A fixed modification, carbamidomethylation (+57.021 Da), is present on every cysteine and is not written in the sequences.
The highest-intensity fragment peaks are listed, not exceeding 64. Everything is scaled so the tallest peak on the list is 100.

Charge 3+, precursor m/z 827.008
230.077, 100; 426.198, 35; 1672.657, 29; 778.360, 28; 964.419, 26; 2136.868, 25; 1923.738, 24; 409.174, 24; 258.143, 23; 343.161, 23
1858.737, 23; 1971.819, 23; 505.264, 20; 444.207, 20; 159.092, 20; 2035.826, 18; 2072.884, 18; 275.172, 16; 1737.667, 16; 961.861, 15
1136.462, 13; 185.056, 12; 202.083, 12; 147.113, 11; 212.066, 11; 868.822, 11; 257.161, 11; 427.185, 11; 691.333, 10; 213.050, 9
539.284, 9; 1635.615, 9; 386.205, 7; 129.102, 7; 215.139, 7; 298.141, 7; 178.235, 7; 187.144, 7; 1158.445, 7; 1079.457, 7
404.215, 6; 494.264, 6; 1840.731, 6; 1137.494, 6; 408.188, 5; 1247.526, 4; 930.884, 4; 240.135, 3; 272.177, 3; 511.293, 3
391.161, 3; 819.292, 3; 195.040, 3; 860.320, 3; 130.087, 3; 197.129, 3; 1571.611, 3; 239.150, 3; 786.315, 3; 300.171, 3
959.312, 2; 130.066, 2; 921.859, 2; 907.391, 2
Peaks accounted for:
mz,ion
147.11,y(1) +K
275.17,y(2) +Q
404.22,y(3) +E
505.26,y(4) +T
691.33,y(6) +GE
778.36,y(7) +S
907.39,y(8) +E
964.42,y(9) +G
1079.46,y(10) +D
1136.46,y(11) +G
1635.62,y(15)
868.82,y(16)++ +T
961.86,y(17)++ +W
2035.83,y(18) +L
2136.87,y(19) +T
230.08,b(2) +DN
343.16,b(3) +L
444.21,b(4) +T
129.10,y(1)-H2O
130.09,y(1)-NH3
257.16,y(2)-H2O
258.14,y(2)-NH3
386.21,y(3)-H2O
1247.53,y(12)-NH3
1571.61,y(15)-CH4SO
1672.66,y(16)-CH4SO
860.32,y(16)-NH3++
1858.74,y(17)-CH4SO
1971.82,y(18)-CH4SO
212.07,b(2)-H2O
213.05,b(2)-NH3
426.20,b(4)-H2O
427.19,b(4)-NH3
539.28,b(5)-H2O
202.08,a(2)
187.14,internal LT-CO
197.13,internal LT-H2O
215.14,internal LT
272.18,internal LW-CO
300.17,internal LW
159.09,immonium W
Top candidate: DNLTLWTSDM(ox)QGDGESGETEQK + a sodium ion in place of a proton (+21.982 Da) (site open) (0.90)
Precursor neutral mass: 2478.002 Da

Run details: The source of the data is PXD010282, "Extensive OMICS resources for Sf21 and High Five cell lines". Organisms in this study: Spodoptera frugiperda and Trichoplusia ni. The sample: strain: High Five; material: cells; extract: tryptic peptides, high pH reversed-phase prefractionated; method: MaxQuant Andromeda peak list, HCD FTMS. The digest was prepared with trypsin. Fragment m/z values are singly charged equivalents where a charge could be assigned, and as recorded otherwise.